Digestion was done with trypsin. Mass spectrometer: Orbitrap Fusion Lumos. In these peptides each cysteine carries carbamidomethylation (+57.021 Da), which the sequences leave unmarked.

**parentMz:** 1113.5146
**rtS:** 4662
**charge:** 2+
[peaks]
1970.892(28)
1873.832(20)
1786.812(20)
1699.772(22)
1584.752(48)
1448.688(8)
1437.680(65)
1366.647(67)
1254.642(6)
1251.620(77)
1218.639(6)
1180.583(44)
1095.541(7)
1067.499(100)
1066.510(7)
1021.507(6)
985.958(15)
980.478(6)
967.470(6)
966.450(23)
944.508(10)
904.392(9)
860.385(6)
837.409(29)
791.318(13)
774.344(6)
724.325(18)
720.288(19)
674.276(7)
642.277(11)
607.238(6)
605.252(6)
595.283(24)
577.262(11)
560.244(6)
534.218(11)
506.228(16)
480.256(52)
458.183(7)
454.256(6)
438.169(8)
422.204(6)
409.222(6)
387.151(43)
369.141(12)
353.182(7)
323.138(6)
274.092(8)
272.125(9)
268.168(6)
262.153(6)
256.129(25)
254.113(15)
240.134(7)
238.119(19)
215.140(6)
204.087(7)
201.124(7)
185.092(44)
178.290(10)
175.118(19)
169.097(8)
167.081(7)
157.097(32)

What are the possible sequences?
  SPAPSSDFADAITELEDAFSR | 99%

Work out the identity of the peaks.
| m/z | ion |
|---|---|
| 175.118 | y1 |
| 262.153 | y2 |
| 409.222 | y3 |
| 480.256 | y4 |
| 595.283 | y5 |
| 724.325 | y6 |
| 837.409 | y7 |
| 966.450 | y8 |
| 1067.499 | y9 |
| 1180.583 | y10 |
| 1251.620 | y11 |
| 1366.647 | y12 |
| 1437.680 | y13 |
| 1584.752 | y14 |
| 1699.772 | y15 |
| 1786.812 | y16 |
| 1873.832 | y17 |
| 1970.892 | y18 |
| 985.958 | y18++ |
| 185.092 | b2 |
| 256.129 | b3 |
| 353.182 | b4 |
| 642.277 | b7 |
| 860.385 | b9 |
| 167.081 | b2-H2O |
| 238.119 | b3-H2O |
| 422.204 | b5-H2O |
| 157.097 | a2 |
| 169.097 | internal-PA |
| 215.140 | internal-IT |
| 254.113 | internal-PSS-H2O |
| 272.125 | internal-PSS |
| 387.151 | internal-PSSD |
| 534.218 | internal-PSSDF |
| 605.252 | internal-PSSDFA |

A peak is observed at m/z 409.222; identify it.
It is y3 at m/z 409.222: the last 3 residues (FSR), charge 1+.

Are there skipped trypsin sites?
None were missed.